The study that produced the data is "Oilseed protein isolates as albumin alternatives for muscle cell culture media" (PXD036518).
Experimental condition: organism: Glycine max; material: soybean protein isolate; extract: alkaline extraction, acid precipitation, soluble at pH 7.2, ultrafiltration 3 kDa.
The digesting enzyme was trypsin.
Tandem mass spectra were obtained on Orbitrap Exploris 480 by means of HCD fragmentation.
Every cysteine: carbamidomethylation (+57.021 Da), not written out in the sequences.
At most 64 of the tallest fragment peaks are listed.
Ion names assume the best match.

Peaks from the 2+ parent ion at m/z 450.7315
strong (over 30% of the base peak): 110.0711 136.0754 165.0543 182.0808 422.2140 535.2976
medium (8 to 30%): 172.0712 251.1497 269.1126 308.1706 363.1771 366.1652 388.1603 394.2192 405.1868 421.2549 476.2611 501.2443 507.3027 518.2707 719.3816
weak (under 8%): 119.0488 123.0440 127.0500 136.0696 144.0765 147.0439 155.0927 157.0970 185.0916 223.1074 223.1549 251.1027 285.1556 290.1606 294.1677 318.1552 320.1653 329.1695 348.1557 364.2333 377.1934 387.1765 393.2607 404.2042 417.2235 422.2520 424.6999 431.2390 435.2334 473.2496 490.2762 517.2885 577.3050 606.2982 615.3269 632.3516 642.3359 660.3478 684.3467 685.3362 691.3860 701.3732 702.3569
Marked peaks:
182.0808 → y1 +Y
269.1126 → y2 +S
366.1652 → y3 +P
172.0712 → b2 +NG
285.1556 → b3 +L
422.2140 → b4 +H
535.2976 → b5 +L
632.3516 → b6 +P
719.3816 → b7 +S
251.1027 → y2-H2O
348.1557 → y3-H2O
404.2042 → b4-H2O
405.1868 → b4-NH3
517.2885 → b5-H2O
518.2707 → b5-NH3
615.3269 → b6-NH3
701.3732 → b7-H2O
702.3569 → b7-NH3
144.0765 → a2
394.2192 → a4
507.3027 → a5
691.3860 → a7
157.0970 → internal PS-CO
185.0916 → internal PS
223.1549 → internal LH-CO
251.1497 → internal LH
308.1706 → internal GLH
364.2333 → internal LHL
421.2549 → internal GLHL
435.2334 → internal HLPS
110.0711 → imm H
136.0754 → imm Y
Call: NGLHLPSY
Certainty: very strong
Modified residues: none | Backbone bonds with an ion: 6 of 7